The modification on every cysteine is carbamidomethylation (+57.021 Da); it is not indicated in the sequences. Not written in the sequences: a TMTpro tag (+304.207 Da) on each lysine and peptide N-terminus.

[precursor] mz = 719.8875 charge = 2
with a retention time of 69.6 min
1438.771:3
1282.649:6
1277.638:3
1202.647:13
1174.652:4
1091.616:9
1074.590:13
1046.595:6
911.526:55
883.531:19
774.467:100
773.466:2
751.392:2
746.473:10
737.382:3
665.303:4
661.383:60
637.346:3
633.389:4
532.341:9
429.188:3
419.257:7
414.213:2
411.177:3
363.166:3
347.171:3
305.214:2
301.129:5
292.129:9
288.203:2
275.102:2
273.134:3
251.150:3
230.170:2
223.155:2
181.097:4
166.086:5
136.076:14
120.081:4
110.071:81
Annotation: {"166.086": "y(1) +F", "665.303": "y(5)", "419.257": "b(1) +N", "532.341": "b(2) +L", "661.383": "b(3) +E", "774.467": "b(4) +L", "911.526": "b(5) +H", "1074.590": "b(6) +Y", "1202.647": "b(7) +Q", "637.346": "b(8)^2 +A", "347.171": "y(3)-18", "633.389": "a(3)", "746.473": "a(4)", "883.531": "a(5)", "1046.595": "a(6)", "1174.652": "a(7)", "1438.771": "precursor", "223.155": "int(LH-28)", "251.150": "int(LH)", "273.134": "int(HY-28)", "292.129": "int(YQ)", "301.129": "int(HY)", "363.166": "int(YQA)", "414.213": "int(LHY)", "429.188": "int(HYQ)", "110.071": "Imm-H", "120.081": "Imm-F", "136.076": "Imm-Y", "305.214": "cleaved tag"}
Likeliest peptide: NLELHYQAF
Conf.: confident
Error: +1.9 ppm
Share of listed intensity explained: 92%
Bond coverage: 8 of 8
Neutral mass: 1437.760 Da

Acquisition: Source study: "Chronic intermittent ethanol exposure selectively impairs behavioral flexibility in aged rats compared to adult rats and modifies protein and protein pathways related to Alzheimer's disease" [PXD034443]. Taxon: Rattus norvegicus. Sample conditions: material: hippocampus; time: young adult (8 weeks old at start); tmt mix: ethanol gavage and water gavage rats; fraction: 24. Digest: trypsin. The mass spectrometer was Q Exactive HF.